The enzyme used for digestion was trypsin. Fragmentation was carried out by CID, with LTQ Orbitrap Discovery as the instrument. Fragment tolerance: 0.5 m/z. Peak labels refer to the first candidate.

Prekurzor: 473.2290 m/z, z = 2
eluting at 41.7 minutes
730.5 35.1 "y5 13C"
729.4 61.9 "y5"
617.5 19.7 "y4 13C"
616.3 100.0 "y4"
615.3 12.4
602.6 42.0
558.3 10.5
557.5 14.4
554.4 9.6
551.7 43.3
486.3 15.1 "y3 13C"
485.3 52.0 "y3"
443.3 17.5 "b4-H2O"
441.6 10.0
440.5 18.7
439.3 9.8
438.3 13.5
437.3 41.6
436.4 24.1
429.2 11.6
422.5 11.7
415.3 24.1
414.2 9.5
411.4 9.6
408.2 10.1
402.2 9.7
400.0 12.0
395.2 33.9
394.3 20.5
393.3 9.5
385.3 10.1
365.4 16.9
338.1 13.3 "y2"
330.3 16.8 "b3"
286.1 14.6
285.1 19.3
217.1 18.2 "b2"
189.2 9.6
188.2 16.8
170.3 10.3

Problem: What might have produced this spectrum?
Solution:
  TDIMFYR (0.99)

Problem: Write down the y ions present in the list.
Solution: y2, y3, y4 and y5.